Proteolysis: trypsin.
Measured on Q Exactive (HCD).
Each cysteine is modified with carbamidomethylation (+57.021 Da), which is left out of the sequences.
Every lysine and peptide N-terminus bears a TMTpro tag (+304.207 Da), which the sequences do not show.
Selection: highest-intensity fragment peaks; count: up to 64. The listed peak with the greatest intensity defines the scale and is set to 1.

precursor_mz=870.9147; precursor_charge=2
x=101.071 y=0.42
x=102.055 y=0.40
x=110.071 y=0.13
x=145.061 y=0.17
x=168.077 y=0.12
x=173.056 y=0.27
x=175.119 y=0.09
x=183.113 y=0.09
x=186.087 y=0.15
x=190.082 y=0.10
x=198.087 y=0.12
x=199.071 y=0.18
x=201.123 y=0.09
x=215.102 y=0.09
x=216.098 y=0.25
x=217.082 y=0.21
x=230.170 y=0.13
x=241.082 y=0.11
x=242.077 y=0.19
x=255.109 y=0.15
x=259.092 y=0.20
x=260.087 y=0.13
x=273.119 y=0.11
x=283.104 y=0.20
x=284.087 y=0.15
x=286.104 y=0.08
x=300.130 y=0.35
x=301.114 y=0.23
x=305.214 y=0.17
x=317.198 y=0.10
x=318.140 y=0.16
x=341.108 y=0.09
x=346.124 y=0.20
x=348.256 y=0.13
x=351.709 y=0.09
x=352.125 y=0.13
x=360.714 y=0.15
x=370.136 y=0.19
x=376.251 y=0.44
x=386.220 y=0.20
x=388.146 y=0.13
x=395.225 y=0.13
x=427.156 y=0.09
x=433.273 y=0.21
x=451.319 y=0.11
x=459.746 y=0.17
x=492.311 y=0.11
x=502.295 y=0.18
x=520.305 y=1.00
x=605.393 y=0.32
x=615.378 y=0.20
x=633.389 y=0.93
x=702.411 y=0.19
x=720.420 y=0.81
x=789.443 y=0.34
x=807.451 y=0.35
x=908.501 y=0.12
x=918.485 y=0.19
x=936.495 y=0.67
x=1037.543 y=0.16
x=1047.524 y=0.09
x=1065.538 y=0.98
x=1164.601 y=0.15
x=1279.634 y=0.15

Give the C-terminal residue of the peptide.
N, that is, asparagine.

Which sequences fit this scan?
1) AGSISSEEVDGSQGN: 99%

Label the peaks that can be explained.
| m/z | ion |
|---|---|
| 190.082 | y2 |
| 318.140 | y3 |
| 376.251 | b1 |
| 433.273 | b2 |
| 520.305 | b3 |
| 633.389 | b4 |
| 720.420 | b5 |
| 807.451 | b6 |
| 936.495 | b7 |
| 1065.538 | b8 |
| 1164.601 | b9 |
| 1279.634 | b10 |
| 173.056 | y2-NH3 |
| 300.130 | y3-H2O |
| 301.114 | y3-NH3 |
| 388.146 | y4-NH3 |
| 502.295 | b3-H2O |
| 615.378 | b4-H2O |
| 702.411 | b5-H2O |
| 789.443 | b6-H2O |
| 918.485 | b7-H2O |
| 1047.524 | b8-H2O |
| 348.256 | a1 |
| 492.311 | a3 |
| 605.393 | a4 |
| 908.501 | a7 |
| 1037.543 | a8 |
| 145.061 | internal-GS |
| 183.113 | internal-SI-H2O |
| 186.087 | internal-QG |
| 198.087 | internal-SQ-H2O |
| 199.071 | internal-SE-H2O |
| 201.123 | internal-SI |
| 215.102 | internal-VD |
| 216.098 | internal-SQ |
| 217.082 | internal-SE |
| 241.082 | internal-EE-H2O |
| 242.077 | internal-DGS-H2O |
| 255.109 | internal-GSQ-H2O |
| 259.092 | internal-EE |
| 260.087 | internal-DGS |
| 273.119 | internal-GSQ |
| 346.124 | internal-SEE |
| 101.071 | imm. Q |
| 102.055 | imm. E |
| 305.214 | tag ion |

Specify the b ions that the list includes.
b1, b2, b3, b4, b5, b6, b7, b8, b9 and b10.

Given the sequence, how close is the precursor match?
Theoretical m/z 870.9140; mass error +0.8 ppm.

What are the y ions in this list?
y2 and y3.

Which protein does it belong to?
Biorientation of chromosomes in cell division protein 1-like 1 (BOD1L1, Q8NFC6), residues 1699 to 1713.